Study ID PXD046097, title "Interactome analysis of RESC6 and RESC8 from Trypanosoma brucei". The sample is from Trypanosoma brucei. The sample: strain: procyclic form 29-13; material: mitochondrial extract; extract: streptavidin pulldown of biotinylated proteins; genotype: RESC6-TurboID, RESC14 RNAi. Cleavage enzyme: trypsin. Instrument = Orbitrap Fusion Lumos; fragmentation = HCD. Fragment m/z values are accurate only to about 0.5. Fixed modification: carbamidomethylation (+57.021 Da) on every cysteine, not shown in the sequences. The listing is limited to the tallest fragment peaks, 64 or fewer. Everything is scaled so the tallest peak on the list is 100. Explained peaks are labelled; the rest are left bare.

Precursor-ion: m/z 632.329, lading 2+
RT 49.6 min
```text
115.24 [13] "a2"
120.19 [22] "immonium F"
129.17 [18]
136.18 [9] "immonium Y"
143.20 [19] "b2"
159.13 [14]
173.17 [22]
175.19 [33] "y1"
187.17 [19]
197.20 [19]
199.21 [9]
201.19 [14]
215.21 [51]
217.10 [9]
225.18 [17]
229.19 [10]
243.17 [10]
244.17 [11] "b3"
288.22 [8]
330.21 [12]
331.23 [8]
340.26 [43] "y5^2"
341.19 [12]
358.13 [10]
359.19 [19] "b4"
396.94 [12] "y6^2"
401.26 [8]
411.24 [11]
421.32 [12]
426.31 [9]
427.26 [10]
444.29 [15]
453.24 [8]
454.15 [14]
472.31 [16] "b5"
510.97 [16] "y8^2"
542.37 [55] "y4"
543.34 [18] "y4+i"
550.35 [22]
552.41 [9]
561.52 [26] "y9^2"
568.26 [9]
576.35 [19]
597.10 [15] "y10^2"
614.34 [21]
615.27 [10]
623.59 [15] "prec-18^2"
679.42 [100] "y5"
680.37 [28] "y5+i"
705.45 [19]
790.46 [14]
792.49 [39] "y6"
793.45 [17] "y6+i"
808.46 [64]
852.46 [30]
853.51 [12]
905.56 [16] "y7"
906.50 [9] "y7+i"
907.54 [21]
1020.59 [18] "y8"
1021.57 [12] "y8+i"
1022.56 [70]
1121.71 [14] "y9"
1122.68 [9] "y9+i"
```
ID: AATDLLHGFYR
Match probability: 0.99
Alternatives: -
Formula: C58H86N16O16; Bond coverage: 8 of 10; Protein: Uncharacterized protein (Tb10.70.3940, Q38BP8); Taxon: Trypanosoma brucei; Residues whose order the peaks leave open: G8-Y10